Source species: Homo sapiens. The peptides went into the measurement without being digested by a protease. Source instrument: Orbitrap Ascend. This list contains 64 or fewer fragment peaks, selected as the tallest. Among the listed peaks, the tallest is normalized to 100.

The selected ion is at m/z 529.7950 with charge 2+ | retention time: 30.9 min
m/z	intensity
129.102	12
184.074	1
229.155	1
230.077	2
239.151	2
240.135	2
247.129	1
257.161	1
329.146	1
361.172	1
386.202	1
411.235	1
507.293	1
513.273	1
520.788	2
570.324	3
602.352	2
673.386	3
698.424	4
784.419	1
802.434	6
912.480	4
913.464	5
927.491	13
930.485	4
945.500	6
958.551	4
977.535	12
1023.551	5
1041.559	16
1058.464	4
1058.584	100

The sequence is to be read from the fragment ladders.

The precursor sits at m/z 529.7950 with charge 2+, so the neutral mass is 1057.575 Da.

y ladder as read from the C-terminus, with water plus a proton (19.018) as the base:
y2 247.129: +228.111 = possibly D + L/I, or E + V, or M + P (order not shown)
y3 361.172: +114.043 = N
y5 602.352: +241.180 = possibly K + L/I (order not shown)
y6 673.386: +71.034 = A
y7 802.434: +129.048 = E
y8 930.485: +128.051 = Q
MH+ exceeds the last y ion by 128.10, corresponding to K

Series: b; read from: N-terminus; start: a proton (1.007):
b2 257.161: +256.154 = possibly K + Q (order not shown)
b3 386.202: +129.041 = E
b5 570.324: +184.122 = possibly A + L/I (order not shown)
b6 698.424: +128.100 = K
b8 927.491: +229.067 = possibly D + N (order not shown)
How far from the last b ion to MH+ minus water? 113.08 = L/I

Joining the ladders at b 570.324 and y 602.352: 113.09 = L/I
Joining the ladders at b 927.491 and y 247.129: 115.03 = D

The matched peptide reads KQEALKNDL and has a calculated mass of 1057.577 Da. These steps cannot tell L from I.

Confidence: very strong
Peak assignments:
mz,ion
247.13,y2
361.17,y3
602.35,y5
673.39,y6
802.43,y7
930.49,y8
257.16,b2
386.20,b3
570.32,b5
698.42,b6
927.49,b8
784.42,y7-H2O
912.48,y8-H2O
913.46,y8-NH3
239.15,b2-H2O
240.14,b2-NH3
520.79,parent-H2O(2+)
1058.58,parent
329.15,internal QEA